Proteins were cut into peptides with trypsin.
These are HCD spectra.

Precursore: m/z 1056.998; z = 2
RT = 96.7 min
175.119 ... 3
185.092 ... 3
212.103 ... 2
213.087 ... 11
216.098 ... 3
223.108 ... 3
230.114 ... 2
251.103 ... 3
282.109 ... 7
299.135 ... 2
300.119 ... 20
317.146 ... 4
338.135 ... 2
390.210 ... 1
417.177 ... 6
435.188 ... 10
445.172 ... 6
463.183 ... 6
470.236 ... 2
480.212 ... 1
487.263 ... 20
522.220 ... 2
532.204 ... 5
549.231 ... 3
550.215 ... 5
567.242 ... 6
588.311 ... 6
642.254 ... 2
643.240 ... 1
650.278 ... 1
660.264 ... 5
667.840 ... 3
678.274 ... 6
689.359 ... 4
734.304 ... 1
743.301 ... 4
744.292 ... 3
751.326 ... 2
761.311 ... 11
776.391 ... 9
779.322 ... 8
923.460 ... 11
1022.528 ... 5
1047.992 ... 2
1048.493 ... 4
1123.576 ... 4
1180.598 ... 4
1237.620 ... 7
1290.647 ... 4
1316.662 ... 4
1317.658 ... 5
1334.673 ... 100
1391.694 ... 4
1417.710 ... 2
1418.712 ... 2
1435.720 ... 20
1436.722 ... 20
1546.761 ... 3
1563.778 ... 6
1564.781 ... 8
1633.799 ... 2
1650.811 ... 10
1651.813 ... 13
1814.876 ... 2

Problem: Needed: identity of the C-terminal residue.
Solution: R = arginine.

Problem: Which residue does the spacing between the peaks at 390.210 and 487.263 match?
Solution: Gap 97.053: proline (P), residue mass 97.053.

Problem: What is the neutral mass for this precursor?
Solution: It comes to 2111.981 Da, via (m/z − 1.00728) × 2.

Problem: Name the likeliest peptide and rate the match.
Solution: PDSYSQTPGGTVFSTTPGGTR, 0.99

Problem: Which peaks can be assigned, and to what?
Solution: y1 175.119 | a2 185.092 | internal PGG 212.103 | b2 213.087 | internal SQ 216.098 | internal SY-CO 223.108 | internal QT 230.114 | internal SY 251.103 | b3-H2O 282.109 | internal SQT-H2O 299.135 | b3 300.119 | internal SQT 317.146 | internal SYS 338.135 | y4 390.210 | a4 435.188 | b4-H2O 445.172 | b4 463.183 | y5-NH3 470.236 | internal YSQT 480.212 | y5 487.263 | a5 522.220 | b5-H2O 532.204 | b5 550.215 | y6 588.311 | a6 650.278 | b6-H2O 660.264 | y14(2+) 667.840 | b6 678.274 | y7 689.359 | a7 751.326 | b7-H2O 761.311 | y8 776.391 | b7 779.322 | y9 923.460 | y10 1022.528 | precursor-H2O(2+) 1047.992 | precursor-NH3(2+) 1048.493 | y11 1123.576 | y12 1180.598 | y13 1237.620 | y14-H2O 1316.662 | y14-H2O M+1 1317.658 | y14 1334.673 | y15-H2O 1417.710 | y15-H2O M+1 1418.712 | y15 1435.720 | y15 M+1 1436.722 | y16-NH3 1546.761 | y16 1563.778 | y16 M+1 1564.781 | y17-NH3 1633.799 | y17 1650.811 | y17 M+1 1651.813

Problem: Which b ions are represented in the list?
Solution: b2, b3, b4, b5, b6 and b7.

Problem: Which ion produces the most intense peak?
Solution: Ion y14 is the peak at m/z 1334.673: the last 14 residues (PGGTVFSTTPGGTR), charge 1+.

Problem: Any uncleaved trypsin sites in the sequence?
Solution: No missed sites.

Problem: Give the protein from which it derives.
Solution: Eukaryotic translation initiation factor 4E-binding protein 3 (eif4ebp3, Q5U3D2), residues 26 to 46.